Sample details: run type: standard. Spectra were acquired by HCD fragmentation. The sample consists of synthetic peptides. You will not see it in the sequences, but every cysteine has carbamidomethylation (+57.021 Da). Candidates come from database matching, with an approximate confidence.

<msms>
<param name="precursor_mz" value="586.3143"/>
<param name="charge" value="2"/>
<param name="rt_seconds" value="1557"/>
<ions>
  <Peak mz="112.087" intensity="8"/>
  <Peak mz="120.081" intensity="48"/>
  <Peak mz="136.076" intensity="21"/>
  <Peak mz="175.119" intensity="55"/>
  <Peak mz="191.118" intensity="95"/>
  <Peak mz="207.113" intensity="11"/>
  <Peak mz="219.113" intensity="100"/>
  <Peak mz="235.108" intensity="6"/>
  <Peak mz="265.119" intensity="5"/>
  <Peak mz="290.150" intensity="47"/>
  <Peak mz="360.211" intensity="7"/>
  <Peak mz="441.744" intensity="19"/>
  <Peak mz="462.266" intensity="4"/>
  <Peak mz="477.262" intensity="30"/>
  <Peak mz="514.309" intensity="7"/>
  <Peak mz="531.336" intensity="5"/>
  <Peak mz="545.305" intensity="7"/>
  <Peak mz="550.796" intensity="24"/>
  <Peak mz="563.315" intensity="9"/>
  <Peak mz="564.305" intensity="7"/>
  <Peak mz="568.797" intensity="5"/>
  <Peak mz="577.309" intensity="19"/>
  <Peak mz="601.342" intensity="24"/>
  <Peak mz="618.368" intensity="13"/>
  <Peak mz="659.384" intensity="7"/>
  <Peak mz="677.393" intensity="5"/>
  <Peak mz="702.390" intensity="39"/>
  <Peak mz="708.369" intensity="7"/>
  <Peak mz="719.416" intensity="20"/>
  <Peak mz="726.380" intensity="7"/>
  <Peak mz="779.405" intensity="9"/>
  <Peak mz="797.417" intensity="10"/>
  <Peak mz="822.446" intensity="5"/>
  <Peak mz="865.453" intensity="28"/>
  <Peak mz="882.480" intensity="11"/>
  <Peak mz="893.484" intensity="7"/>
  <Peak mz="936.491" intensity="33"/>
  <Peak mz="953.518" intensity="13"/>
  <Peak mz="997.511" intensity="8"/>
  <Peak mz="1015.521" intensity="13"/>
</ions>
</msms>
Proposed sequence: AFAYTSSLRR (99%)
Modified residues: none
Chemical formula: C52H82N16O15
Order taken from the database: S7-R9
Marked peaks:
175.119 y1
531.336 y4
618.368 y5
719.416 y6
360.211 y6^2
882.480 y7
441.744 y7^2
953.518 y8
477.262 y8^2
550.796 y9^2
219.113 b2
290.150 b3
997.511 b9
514.309 y4-17
601.342 y5-17
702.390 y6-17
865.453 y7-17
936.491 y8-17
191.118 a2
577.309 precursor-18^2
207.113 int AY-28
235.108 int AY
265.119 int YT
112.087 imm(R-17)
120.081 imm(F)
136.076 imm(Y)